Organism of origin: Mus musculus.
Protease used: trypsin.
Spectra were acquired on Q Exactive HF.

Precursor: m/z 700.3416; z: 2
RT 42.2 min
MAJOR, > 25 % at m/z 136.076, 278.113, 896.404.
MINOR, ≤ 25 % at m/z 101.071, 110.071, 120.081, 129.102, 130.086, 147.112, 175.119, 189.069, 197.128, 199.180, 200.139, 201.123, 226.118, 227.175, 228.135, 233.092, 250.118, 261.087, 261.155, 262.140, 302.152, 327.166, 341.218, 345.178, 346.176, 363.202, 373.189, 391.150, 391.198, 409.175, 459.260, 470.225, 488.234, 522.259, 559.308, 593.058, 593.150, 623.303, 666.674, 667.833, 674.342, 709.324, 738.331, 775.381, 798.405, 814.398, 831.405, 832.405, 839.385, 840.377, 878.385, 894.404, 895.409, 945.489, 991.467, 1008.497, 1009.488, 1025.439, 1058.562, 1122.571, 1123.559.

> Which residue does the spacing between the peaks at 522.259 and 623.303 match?
The interval measures 101.044 and matches threonine (T), residue mass 101.048.

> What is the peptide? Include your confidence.
YNILGTN[Deamidated]TIM[Oxidation]DK (prob. 0.99)

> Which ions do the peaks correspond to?
278.113 (b2), 136.076 (immonium Y), 896.404 (y8), 391.198 (b3), 1009.488 (y9), 832.405 (y8-CH4SO), 945.489 (y9-CH4SO), 261.087 (b2-NH3), 409.175 (y3), 129.102 (y1-H2O), 250.118 (a2), 623.303 (y5), 147.112 (y1), 1122.571 (y10), 199.180 (int(IL-CO)), 200.139 (int(NI-CO)), 839.385 (y7), 522.259 (y4), 738.331 (y6), 878.385 (y8-H2O), 775.381 (y7-CH4SO), 559.308 (y5-CH4SO), 228.135 (int(NI)), 130.086 (y1-NH3), 227.175 (int(IL)), 345.178 (y3-CH4SO), 262.140 (y2), 373.189 (b3-H2O), 363.202 (a3), 341.218 (int(NIL))